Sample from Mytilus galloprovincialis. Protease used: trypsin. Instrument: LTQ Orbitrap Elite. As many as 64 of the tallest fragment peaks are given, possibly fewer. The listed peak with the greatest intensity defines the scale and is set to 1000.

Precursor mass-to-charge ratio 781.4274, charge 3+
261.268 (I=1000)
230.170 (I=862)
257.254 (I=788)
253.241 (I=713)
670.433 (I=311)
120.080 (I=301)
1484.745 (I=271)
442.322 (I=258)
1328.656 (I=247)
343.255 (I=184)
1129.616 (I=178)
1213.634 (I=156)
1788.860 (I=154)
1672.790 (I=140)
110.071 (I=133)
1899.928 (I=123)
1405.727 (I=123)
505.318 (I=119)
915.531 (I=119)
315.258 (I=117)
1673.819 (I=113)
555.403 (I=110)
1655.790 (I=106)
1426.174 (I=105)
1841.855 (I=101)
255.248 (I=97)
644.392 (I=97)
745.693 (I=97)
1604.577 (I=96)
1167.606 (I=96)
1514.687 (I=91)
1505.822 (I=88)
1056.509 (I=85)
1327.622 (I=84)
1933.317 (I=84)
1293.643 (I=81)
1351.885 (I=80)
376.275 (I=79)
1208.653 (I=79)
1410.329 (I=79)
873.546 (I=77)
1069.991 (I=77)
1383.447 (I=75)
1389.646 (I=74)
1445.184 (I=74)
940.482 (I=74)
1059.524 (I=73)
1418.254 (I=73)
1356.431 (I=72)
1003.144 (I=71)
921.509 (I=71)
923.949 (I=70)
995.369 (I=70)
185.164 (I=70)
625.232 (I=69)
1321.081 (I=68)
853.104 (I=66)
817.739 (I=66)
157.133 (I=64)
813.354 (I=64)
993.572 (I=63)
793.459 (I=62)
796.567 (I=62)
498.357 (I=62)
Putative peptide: [+229.1629]-IVLDSTGVDFEEFREK[+229.1629]
Confidence: 99%
Modifications: a TMT 6/10/11-plex tag on the N-terminus and a TMT 6/10/11-plex tag on K16
Precursor error: +1.4 ppm
Bonds covered: 11 of 15
Source protein: ADF-H domain-containing protein (MGAL_10B009277, A0A8B6CEA7)
Position in protein: 36-51
Species: Mytilus galloprovincialis
Precursor neutral mass: 2341.260 Da
Residues the ladder does not order: S5-T6, F10-E11, E12-R14
Identified fragments:
376.275 → y1
505.318 → y2
1213.634 → y7
1328.656 → y8
1484.745 → y10
343.255 → b1
442.322 → b2
555.403 → b3
670.433 → b4
915.531 → b7
1129.616 → b9
1405.727 → b11
644.392 → y3-NH3
1655.790 → y12-NH3
315.258 → a1
120.080 → immonium F
230.170 → tag ion